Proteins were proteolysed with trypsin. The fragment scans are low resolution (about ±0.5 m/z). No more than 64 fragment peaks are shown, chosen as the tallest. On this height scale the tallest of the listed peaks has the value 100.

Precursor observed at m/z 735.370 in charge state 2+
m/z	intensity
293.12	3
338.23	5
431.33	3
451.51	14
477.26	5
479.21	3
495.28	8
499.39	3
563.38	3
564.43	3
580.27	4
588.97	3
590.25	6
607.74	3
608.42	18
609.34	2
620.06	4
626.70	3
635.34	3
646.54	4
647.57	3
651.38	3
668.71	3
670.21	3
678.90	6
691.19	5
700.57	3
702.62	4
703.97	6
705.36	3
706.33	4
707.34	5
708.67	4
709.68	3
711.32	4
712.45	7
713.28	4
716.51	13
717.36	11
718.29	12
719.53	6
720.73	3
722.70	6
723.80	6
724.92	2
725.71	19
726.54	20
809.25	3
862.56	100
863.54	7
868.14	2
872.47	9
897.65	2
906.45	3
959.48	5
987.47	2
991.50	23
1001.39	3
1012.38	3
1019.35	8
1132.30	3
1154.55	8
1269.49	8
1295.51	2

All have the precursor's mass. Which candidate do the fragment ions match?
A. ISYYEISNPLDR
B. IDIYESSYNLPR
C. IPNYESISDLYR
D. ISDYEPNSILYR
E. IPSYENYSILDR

Answer: D

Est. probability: 0.99
Explained peaks:
338.23,y2
451.51,y3
479.21,b4
580.27,a5
590.25,b5-H2O
608.42,b5
609.34,b5 13C
651.38,y5
705.36,b6
726.54,parent-H2O²⁺
862.56,y7
863.54,y7 13C
906.45,b8
991.50,y8
1001.39,b9-H2O
1019.35,b9
1154.55,y9
1269.49,y10
1295.51,b11